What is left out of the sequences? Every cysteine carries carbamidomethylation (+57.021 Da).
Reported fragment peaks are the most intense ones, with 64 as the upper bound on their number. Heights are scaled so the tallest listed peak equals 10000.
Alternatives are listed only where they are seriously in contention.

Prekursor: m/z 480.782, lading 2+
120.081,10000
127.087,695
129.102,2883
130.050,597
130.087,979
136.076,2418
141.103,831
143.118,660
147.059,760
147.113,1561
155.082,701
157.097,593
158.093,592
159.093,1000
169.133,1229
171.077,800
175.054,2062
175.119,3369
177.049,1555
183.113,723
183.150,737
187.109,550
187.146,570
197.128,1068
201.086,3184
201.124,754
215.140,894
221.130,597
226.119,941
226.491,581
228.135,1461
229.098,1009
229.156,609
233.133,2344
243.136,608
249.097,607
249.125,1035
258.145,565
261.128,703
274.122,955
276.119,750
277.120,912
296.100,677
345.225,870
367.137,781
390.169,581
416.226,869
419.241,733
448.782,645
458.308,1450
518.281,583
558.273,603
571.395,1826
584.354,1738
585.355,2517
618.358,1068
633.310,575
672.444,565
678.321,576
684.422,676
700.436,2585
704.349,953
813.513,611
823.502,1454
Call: M(+15.99)LEILGIR
Estimated confidence: high, 99%
PTMs: oxidation on M1 | Monoisotopic mass: 959.5474 Da | Intensity explained: 21% | Cleavages seen: 6 of 7 | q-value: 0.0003 | Order not fixed by the main ion series: G6-I7
Assigned peaks: [(158.093, "y1-17"), (175.119, "y1"), (197.128, "b2-64"), (233.133, "a2"), (261.128, "b2"), (345.225, "y3"), (390.169, "b3"), (448.782, "prec-64^2+"), (458.308, "y4"), (571.395, "y5"), (700.436, "y6"), (813.513, "y7")]

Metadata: The biological source of the sample is Sporothrix sp. Protease used: trypsin. Mass spectrometer Orbitrap Exploris 480, fragmentation HCD.